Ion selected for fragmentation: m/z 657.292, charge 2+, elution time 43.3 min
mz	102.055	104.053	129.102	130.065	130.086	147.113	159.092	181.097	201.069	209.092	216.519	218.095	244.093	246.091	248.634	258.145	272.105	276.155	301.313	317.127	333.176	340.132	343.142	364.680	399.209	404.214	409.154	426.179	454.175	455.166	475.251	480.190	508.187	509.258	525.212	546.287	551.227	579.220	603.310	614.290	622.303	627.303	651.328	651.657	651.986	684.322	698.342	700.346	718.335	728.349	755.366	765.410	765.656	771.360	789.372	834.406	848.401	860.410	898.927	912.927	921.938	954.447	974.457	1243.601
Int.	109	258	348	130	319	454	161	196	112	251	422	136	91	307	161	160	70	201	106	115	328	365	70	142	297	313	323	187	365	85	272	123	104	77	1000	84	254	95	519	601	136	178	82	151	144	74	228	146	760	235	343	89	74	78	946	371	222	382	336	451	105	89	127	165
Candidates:
1. (pyro)-QPMNAADGAAAGEK (confidence 0.99)
Mods: cyclisation to pyroglutamate on the N-terminus
Molecular formula: C53H84N16O21S
Taxon: Mus musculus
Measured neutral mass: 1312.569 Da
Stretches of unproven order: Q1-P2
Peak assignments:
imm E 102.055
imm M 104.053
y1-H2O 129.102
y1-NH3 130.086
y1 147.113
a2 181.097
b2 209.092
int(MN-CO) 218.095
int(ADG) 244.093
int(MN) 246.091
y2-H2O 258.145
y2 276.155
int(MNA) 317.127
y3 333.176
b3 340.132
int(PMN) 343.142
y4 404.214
a4 426.179
b4 454.175
y5 475.251
b5-NH3 508.187
b5 525.212
y6 546.287
b6-NH3 579.220
y7 603.310
y8 718.335
y9-H2O 771.360
y9 789.372
y10 860.410
y11 974.457
Probable co-eluting peptide: RNQPMTPEAVRDNWEK, charge 3, m/z 657.65; its peaks: b3 399.209, b5 627.303, b6 728.349, b8 954.447, y10 1243.601

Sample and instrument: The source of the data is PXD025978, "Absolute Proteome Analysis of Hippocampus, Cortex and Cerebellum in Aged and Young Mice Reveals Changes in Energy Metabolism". The material is from Mus musculus. The sample: strain: C57BL/10J; extract: SDS lysate, MED FASP LysC and trypsin digest. enzyme=trypsin. Spectra were acquired by HCD fragmentation; the instrument was Q Exactive HF.